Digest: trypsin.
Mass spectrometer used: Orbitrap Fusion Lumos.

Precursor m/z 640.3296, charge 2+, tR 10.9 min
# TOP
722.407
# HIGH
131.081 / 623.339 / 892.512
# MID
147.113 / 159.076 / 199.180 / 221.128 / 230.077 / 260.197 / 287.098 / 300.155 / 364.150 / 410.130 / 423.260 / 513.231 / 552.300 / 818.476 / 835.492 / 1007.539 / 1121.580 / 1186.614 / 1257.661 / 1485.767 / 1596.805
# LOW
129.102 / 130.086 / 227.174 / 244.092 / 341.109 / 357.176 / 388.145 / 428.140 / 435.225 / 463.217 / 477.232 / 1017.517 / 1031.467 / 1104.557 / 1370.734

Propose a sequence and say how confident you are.
SANDGIVAEYLK
Certainty: confident, 99%
Alternatives: none in contention

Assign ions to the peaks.
y1-H2O at 129.102, y1-NH3 at 130.086, a2 at 131.081, y1 at 147.113, b2 at 159.076, int. ND at 230.077, y2 at 260.197, int. NDG at 287.098, int. VAE at 300.155, int. AEY at 364.150, b4 at 388.145, y3 at 423.260, b5-NH3 at 428.140, int. VAEY at 463.217, int. AEYL at 477.232, y4 at 552.300, y5 at 623.339, y6 at 722.407, y7 at 835.492, y8 at 892.512, y9 at 1007.539, y10-NH3 at 1104.557, y10 at 1121.580

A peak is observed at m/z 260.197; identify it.
The ion observed at m/z 260.197 is y2. It represents the last 2 residues (LK), charge 1+.